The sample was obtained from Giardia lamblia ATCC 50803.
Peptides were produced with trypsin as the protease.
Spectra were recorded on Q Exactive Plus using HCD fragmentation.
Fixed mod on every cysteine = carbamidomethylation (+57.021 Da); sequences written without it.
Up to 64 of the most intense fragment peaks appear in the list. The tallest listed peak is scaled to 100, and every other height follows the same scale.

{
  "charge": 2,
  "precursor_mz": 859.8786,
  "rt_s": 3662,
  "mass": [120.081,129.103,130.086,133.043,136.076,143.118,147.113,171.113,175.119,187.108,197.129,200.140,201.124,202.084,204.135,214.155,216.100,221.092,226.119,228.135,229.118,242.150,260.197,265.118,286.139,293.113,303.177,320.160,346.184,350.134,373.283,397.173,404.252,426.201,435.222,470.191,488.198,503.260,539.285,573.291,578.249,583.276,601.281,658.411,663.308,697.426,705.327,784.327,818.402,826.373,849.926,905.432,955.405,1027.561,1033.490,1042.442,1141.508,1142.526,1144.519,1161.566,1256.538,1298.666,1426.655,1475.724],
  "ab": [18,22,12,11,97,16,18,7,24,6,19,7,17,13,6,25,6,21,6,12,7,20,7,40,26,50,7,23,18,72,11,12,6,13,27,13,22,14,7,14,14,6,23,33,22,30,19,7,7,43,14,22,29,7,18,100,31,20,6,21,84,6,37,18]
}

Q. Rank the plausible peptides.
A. YEGIDVSEYSTEGNR
Conf.: 0.99

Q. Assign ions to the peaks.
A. 1042.442 (y9), 136.076 (immonium Y), 1256.538 (y11), 350.134 (b3), 293.113 (b2), 826.373 (y7), 265.118 (a2), 1426.655 (y13), 1141.508 (y10), 955.405 (y8), 286.139 (int GID), 175.119 (y1), 663.308 (y6), 346.184 (y3), 201.124 (int ID-CO), 143.118 (int GI-CO), 578.249 (b5), 229.118 (int ID), 171.113 (int GI), 187.108 (int VS)

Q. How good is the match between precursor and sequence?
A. A theoretical m/z of 859.8788 puts the error at -0.3 ppm.

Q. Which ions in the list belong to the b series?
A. b2, b3 and b5.